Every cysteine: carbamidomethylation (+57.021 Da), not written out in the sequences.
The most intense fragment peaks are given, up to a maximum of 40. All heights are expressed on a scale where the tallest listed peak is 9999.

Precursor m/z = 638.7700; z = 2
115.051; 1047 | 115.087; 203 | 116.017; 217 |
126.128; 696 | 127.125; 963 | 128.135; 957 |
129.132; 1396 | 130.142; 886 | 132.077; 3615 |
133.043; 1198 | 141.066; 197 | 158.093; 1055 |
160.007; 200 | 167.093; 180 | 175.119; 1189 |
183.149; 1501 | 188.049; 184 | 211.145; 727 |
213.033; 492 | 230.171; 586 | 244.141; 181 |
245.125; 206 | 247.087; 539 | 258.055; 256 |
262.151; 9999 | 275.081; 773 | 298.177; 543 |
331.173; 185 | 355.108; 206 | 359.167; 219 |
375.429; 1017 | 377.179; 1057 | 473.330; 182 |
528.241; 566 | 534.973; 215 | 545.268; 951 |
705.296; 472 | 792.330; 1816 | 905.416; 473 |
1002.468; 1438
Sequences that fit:
1. NCPLSCPAN(deam)SR (90%)
Matched intensity: 65% | Bond coverage: 8 of 10 | From protein: IgGFc-binding protein (FCGBP, Q9Y6R7) | Position in protein: 740-750 | Stretches of unproven order: N1-C2, P7-A8
Ion assignments: 133.043 imm. C(cam), 158.093 y1-NH3+, 175.119 y1+, 183.149 internal-PL-CO, 211.145 internal-PL, 244.141 y2-H2O+, 245.125 y2-NH3+, 247.087 a2+, 258.055 b2-NH3+, 262.151 y2+, 275.081 b2+, 298.177 internal-PLS, 355.108 b3-NH3+, 359.167 y3-H2O+, 377.179 y3+, 528.241 y5-NH3+, 545.268 y5+, 705.296 y6+, 792.330 y7+, 905.416 y8+, 1002.468 y9+

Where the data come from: The sample is from Homo sapiens. Ion dissociation was performed by HCD.